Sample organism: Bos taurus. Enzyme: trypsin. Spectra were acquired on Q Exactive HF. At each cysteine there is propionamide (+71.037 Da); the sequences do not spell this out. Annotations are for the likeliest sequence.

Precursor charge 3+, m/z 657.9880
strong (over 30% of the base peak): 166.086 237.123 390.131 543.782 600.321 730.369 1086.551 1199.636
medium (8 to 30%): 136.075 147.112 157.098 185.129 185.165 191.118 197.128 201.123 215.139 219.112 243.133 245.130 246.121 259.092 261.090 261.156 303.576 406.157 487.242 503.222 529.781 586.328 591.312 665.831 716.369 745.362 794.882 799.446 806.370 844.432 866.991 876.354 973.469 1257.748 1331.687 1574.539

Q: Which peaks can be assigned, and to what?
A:
y_1 +F: 166.086
y_2 +A: 237.123
b_6: 745.362
b_7 +V: 844.432
b_8 +E: 973.469
b_8^2: 487.242
b_9 +L: 1086.551
b_9^2: 543.782
b_10 +L: 1199.636
b_10^2: 600.321
b_12^2 +ME: 730.369
b_13^2 +E: 794.882
y_2-H2O: 219.112
b_10-H2O^2: 591.312
a_2: 185.165
int EL-CO: 215.139
int EL: 243.133
int LM: 245.130
int EE: 259.092
int ME: 261.090
int MEE: 390.131

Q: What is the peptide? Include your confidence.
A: VLHEEHVELLMEEFAF, probability 99%

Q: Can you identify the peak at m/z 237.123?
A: That's y_2 at m/z 237.123, in other words the last 2 residues (AF), charge 1+.